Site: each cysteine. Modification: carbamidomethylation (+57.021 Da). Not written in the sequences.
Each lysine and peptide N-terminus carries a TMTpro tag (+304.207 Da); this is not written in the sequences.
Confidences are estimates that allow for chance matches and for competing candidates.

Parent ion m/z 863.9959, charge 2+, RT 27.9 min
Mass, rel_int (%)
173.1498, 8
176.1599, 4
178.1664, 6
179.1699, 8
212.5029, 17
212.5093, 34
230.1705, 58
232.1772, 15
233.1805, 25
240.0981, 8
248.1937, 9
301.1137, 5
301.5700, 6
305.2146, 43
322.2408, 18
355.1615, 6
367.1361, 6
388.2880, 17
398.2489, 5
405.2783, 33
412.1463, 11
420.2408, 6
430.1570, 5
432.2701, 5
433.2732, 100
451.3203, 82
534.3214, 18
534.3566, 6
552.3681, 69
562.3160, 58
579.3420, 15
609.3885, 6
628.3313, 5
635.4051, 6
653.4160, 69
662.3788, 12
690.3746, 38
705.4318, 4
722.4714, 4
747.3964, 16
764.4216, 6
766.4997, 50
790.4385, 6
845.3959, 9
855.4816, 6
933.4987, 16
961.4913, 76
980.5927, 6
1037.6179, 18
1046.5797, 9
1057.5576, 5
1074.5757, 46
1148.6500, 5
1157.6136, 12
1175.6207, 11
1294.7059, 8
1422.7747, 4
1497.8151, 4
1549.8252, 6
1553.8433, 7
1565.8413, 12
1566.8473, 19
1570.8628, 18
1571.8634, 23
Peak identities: 451.32 y1 +K; 552.37 y2 +T; 653.42 y3 +T; 766.50 y4 +L; 980.59 y6 +DV; 1037.62 y7 +G; 433.27 b1 +Q; 562.32 b2 +E; 690.37 b3 +Q; 747.40 b4 +G; 961.49 b6 +DV; 1074.58 b7 +L; 1175.62 b8 +T; 534.36 y2-H2O; 635.41 y3-H2O; 1148.65 y8-NH3; 845.40 b5-NH3; 1057.56 b7-NH3; 1157.61 b8-H2O; 405.28 a1; 534.32 a2; 662.38 a3; 933.50 a6; 1046.58 a7; 855.48 parent-NH3 2+; 301.11 QGD internal; 430.16 EQGD internal; 305.21 cleaved tag
Shortlist:
1) QEQGDVLTTK (0.99)
Matched intensity: 66% | Bonds covered: 8 of 9 | Taxon: Rattus norvegicus | Precursor neutral mass: 1725.977 Da | Residues whose order the peaks leave open: D5-V6

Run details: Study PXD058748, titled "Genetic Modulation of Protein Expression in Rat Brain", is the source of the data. Source organism: Rattus norvegicus. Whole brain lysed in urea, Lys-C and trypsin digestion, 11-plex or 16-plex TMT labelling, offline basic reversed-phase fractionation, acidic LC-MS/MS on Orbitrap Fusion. Experimental condition: material: whole brain. The digestion used trypsin. The instrument in this experiment was Orbitrap Fusion; ions were fragmented by HCD.